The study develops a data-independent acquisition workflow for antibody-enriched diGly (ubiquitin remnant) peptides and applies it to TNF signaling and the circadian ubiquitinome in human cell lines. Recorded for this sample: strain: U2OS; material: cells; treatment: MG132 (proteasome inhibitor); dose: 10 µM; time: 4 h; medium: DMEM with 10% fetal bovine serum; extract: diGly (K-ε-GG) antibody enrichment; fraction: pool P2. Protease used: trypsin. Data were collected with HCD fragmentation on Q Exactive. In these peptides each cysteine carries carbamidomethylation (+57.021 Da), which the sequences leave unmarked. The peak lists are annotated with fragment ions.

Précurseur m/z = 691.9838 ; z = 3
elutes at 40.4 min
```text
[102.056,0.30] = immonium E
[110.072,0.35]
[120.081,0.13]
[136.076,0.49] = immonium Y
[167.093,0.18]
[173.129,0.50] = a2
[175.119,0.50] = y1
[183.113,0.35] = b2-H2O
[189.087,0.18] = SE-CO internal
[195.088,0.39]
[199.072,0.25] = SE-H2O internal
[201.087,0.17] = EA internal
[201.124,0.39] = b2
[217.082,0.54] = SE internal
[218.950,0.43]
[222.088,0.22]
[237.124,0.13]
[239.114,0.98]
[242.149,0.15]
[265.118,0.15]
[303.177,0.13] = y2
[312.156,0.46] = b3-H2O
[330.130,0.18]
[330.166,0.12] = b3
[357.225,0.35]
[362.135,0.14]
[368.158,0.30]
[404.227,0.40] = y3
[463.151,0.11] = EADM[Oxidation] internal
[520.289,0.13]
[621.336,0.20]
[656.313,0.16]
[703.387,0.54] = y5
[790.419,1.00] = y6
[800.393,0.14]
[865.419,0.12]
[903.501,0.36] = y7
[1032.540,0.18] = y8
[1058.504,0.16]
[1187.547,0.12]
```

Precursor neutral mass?
Evaluating 3 × (m/z − 1.00728) gives 2072.930 Da.

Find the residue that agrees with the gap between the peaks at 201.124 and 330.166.
It works out to 129.042, which fits glutamate (E) (residue mass 129.043).

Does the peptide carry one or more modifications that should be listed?
Yes, the following: oxidation on M9 and a diglycine remnant of ubiquitin on K14.

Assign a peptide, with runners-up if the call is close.
1) ISEYSEADM[Oxidation]ELSGK[GG]TQR | almost certain, 99%

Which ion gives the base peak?
m/z 790.419: y6, the last 6 residues (SGKTQR), charge 1+.